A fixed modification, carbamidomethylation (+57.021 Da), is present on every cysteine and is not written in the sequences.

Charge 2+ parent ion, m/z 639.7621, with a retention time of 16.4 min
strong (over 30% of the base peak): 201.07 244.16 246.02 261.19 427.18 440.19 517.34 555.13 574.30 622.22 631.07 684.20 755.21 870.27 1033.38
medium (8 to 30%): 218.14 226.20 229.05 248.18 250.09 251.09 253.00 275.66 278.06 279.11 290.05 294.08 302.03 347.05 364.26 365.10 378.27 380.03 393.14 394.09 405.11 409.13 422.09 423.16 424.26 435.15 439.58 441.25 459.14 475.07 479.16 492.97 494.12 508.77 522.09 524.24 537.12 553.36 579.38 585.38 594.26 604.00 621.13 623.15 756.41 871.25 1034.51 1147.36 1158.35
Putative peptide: MNYDAEQHDR, probability 99%
Modified residues: none
Formula: C51H75N17O20S
Theoretical neutral mass: 1277.5095 Da
Share of listed intensity explained: 45%
Backbone bonds with an ion: 8 of 9
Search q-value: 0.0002
Source protein: Plipastatin synthase subunit D (ppsD, P94459)
Protein positions: 403-412
Taxon: Bacillus subtilis
Precursor neutral mass: 1277.510 Da
Peak labels: {"y2+": 290.05, "y3+": 427.18, "y4+": 555.13, "y5+": 684.20, "y6+": 755.21, "y6++": 378.27, "y7+": 870.27, "y8+": 1033.38, "y8++": 517.34, "y9+": 1147.36, "y9++": 574.30, "b2+": 246.02, "y4-H2O+": 537.12, "b2-NH3+": 229.05, "b3+ or y3-H2O+": 409.13, "precursor-H2O++": 631.07, "y7+ M+1": 871.25, "y8+ M+1": 1034.51}

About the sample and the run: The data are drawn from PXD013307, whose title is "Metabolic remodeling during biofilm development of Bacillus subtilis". The sample was obtained from Bacillus subtilis subsp. subtilis NCIB 3610 = ATCC 6051 = DSM 10. Sample details: strain: NCIB 3610; material: pellicle biofilm cells; time: 32 h. Protein digestion was performed with trypsin. Ion dissociation was performed by HCD. Fragment tolerance: 0.5 m/z.